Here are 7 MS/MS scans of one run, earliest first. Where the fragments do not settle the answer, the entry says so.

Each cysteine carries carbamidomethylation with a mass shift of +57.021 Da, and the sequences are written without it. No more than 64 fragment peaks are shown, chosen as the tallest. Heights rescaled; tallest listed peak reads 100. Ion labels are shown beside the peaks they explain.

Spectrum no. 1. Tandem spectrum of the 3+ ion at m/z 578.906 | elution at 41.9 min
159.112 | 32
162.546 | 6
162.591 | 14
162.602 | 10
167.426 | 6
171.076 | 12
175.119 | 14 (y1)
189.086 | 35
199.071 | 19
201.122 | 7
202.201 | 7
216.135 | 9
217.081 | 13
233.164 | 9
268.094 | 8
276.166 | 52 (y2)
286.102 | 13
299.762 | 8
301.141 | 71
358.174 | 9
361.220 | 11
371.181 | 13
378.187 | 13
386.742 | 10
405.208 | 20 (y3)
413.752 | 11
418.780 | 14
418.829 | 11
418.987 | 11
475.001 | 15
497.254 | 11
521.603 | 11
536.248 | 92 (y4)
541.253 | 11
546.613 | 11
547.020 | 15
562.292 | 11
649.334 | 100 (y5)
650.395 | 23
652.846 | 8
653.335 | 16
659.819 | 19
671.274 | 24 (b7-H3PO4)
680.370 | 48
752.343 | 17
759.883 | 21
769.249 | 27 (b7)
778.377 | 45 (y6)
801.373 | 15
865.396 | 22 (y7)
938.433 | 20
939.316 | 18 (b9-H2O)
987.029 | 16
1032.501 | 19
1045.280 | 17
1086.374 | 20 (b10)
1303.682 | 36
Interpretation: RGS[Phospho]DASDTSELMETR
Conf.: 0.55
Could also be: RGSDAS[Phospho]DTSELMETR (0.40)
Too few site-determining ions to place the modification firmly.

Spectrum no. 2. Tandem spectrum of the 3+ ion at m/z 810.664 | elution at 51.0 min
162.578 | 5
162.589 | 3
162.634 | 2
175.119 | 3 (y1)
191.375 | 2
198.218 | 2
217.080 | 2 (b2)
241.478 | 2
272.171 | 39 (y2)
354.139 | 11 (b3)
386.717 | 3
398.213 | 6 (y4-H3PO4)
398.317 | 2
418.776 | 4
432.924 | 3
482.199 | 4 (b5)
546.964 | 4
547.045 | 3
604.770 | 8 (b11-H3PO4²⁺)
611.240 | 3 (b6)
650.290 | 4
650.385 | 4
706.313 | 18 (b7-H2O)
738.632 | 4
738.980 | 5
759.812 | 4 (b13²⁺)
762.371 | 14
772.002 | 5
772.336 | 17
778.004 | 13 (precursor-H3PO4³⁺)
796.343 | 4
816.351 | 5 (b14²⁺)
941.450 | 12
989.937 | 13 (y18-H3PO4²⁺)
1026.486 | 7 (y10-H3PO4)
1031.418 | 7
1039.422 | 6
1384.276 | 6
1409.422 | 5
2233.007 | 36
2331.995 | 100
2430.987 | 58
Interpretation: TDHGAEIVCRS[Phospho]PDISTDGS[Phospho]PR
Conf.: 0.98
Theoretical neutral mass: 2428.9720 Da
Bond coverage: 8 of 20
Residues whose order the peaks leave open: T1-D2, G4-A5, I7-D13, S15-S19

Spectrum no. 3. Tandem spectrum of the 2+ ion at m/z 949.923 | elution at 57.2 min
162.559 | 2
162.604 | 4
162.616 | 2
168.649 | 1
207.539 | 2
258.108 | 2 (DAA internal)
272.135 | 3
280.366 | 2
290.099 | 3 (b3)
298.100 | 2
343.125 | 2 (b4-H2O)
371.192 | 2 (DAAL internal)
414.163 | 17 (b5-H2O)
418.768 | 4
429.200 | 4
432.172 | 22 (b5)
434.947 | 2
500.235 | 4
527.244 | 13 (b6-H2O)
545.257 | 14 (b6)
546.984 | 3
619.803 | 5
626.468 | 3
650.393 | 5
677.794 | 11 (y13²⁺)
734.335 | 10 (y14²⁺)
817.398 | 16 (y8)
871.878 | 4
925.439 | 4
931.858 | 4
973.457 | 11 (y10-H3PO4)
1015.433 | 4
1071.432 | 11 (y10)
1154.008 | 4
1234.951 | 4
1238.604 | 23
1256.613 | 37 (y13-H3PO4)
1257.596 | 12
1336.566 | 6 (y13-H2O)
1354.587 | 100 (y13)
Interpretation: SSDAALPSVSS[Phospho]PSSQAAEK
Conf.: 0.70
Could also be: SSDAALPSVS[Phospho]SPSSQAAEK (0.20)
Too few site-determining ions to place the modification firmly.

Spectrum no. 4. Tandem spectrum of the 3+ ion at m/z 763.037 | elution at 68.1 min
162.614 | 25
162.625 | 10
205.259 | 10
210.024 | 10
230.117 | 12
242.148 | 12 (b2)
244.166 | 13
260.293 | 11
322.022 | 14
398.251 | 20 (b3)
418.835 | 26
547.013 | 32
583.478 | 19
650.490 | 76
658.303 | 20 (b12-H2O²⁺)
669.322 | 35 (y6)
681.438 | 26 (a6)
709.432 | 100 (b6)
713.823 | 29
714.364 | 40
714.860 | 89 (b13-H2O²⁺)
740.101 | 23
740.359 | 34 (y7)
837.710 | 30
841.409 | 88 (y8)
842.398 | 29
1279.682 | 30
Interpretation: LQRPLTPGS[Phospho]TDSLTASANYSK
Conf.: 0.35
Could also be: LQRPLTPGSTDS[Phospho]LTASANYSK (0.30); LQRPLTPGST[Phospho]DSLTASANYSK (0.20)
Too few site-determining ions to place the modification firmly.

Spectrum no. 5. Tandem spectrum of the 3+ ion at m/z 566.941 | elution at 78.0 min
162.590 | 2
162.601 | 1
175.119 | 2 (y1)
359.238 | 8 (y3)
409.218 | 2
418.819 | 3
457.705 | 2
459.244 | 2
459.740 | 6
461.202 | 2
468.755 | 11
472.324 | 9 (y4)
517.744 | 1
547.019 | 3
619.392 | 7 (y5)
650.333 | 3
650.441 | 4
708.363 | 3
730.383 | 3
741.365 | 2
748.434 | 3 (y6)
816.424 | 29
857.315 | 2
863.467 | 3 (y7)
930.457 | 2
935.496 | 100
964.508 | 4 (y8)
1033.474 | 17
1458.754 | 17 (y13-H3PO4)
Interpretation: AAAS[Phospho]PEKTDEFLLAR
Conf.: 0.99
Theoretical neutral mass: 1697.8026 Da
Bond coverage: 7 of 14
Residues whose order the peaks leave open: A1-K7, L13-A14

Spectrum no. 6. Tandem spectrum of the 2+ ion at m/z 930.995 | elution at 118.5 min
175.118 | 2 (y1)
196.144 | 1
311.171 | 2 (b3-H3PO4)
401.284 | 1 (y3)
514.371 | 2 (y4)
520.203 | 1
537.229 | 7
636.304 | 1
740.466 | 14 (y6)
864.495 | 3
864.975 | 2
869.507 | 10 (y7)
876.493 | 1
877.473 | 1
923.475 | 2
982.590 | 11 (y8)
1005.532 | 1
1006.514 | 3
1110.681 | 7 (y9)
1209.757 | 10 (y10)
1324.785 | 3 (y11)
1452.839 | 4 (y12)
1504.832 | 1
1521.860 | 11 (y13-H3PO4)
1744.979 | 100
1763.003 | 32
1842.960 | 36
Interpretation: QIS[Phospho]QDVKLEPEILLR
Conf.: 0.99
Theoretical neutral mass: 1859.9758 Da
Bond coverage: 10 of 14
Residues whose order the peaks leave open: Q1-S3, P10-E11

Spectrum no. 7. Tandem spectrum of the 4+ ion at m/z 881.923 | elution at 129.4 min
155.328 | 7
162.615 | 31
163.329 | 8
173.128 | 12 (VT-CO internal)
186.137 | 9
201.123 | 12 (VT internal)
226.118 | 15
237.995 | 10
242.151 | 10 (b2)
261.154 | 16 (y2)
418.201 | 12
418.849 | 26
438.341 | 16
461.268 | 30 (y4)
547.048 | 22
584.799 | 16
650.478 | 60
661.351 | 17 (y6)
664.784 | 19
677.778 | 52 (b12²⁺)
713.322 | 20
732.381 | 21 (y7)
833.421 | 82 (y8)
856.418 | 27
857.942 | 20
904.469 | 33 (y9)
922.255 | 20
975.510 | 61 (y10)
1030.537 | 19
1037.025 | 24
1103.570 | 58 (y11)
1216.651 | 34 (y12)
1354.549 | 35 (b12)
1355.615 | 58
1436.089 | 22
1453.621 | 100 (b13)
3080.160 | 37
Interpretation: IQS[Phospho]DVTHSAMFGVPVSQSTQQLQAATAEASLNK
Conf.: 0.45
Could also be: IQSDVTHS[Phospho]AMFGVPVSQSTQQLQAATAEASLNK (0.30); IQSDVT[Phospho]HSAMFGVPVSQSTQQLQAATAEASLNK (0.15)
Too few site-determining ions to place the modification firmly.

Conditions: Sample species: Carassius carassius. The sample: material: brain; extract: phosphopeptides (TiO2 enrichment). Digestion was done with trypsin. MS instrument: Q Exactive.